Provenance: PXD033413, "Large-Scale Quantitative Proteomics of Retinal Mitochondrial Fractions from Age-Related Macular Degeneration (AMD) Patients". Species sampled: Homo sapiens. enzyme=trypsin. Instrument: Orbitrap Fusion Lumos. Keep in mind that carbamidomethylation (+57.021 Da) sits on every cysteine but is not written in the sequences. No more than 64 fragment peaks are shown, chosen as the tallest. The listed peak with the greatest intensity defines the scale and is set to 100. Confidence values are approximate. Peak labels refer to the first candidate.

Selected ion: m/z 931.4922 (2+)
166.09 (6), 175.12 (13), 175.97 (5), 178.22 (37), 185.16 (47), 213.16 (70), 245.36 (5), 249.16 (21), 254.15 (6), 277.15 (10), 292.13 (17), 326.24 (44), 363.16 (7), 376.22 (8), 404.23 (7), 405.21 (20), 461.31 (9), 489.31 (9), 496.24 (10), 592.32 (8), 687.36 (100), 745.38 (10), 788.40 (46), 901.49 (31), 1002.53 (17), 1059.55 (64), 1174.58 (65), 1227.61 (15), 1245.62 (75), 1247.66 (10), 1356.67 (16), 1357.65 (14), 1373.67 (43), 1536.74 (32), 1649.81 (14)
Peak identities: y1 (175.12); a2 (185.16); b2 (213.16); internal LY-CO (249.16); internal LY (277.15); internal YQ (292.13); b3 (326.24); internal YQA (363.16); internal VLY (376.22); y3 (404.23); internal LYQ (405.21); a4 (461.31); b4 (489.31); y5 (687.36); y6 (788.40); y7 (901.49); y8 (1002.53); y9 (1059.55); y10 (1174.58); y11-H2O (1227.61); y11 (1245.62); y12 (1373.67); y13 (1536.74); y14 (1649.81)
Hits:
  IVLYQADGTLTPWTQR	confident
Precursor error: -1.9 ppm
Bond coverage: 12 of 15
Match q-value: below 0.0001
Protein match: Patatin-like phospholipase domain-containing protein 7 (PNPLA7, Q6ZV29)
Measured neutral mass: 1860.970 Da
Order taken from the database: I1-V2, P12-W13, T14-Q15